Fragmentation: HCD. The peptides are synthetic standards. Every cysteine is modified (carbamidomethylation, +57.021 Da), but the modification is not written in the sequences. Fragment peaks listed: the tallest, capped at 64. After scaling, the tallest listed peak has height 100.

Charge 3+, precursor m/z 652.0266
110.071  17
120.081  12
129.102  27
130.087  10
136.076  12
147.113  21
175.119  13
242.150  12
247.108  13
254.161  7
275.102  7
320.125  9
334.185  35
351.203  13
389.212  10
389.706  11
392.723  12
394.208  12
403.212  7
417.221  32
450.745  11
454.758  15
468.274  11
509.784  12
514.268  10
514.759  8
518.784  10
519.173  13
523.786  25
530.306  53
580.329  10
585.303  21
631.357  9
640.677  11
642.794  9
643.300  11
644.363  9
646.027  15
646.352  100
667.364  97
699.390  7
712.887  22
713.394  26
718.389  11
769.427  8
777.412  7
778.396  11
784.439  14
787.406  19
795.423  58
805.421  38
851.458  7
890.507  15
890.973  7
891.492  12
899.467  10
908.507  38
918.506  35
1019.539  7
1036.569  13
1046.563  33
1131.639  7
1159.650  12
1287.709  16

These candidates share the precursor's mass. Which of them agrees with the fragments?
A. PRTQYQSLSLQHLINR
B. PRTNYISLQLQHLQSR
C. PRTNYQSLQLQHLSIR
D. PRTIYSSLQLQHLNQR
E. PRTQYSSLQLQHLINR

PRTIYSSLQLQHLNQR, choice D.

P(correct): 99%
What each peak is: {"110.07": "H immonium", "136.08": "Y immonium", "175.12": "y(1)", "242.15": "int. LQ", "254.16": "b(2)", "334.19": "y(5)^2", "389.71": "y(6)-17^2", "394.21": "b(7)-18^2", "403.21": "b(7)^2", "417.22": "y(3)", "454.76": "y(7)^2", "518.78": "y(8)^2", "523.79": "b(9)^2", "530.31": "y(4)", "580.33": "b(10)^2", "631.36": "b(5)", "644.36": "b(11)^2", "646.03": "precursor-18^3", "646.35": "precursor-17^3", "667.36": "y(5)", "712.89": "b(12)^2", "713.39": "b(12)^2 13C", "718.39": "b(6)", "769.43": "b(13)^2", "778.40": "y(6)-17", "787.41": "b(7)-18", "795.42": "y(6)", "805.42": "b(7)", "890.51": "a(8)", "908.51": "y(7)", "918.51": "b(8)", "1019.54": "y(8)-17", "1036.57": "y(8)", "1046.56": "b(9)", "1159.65": "b(10)", "1287.71": "b(11)"}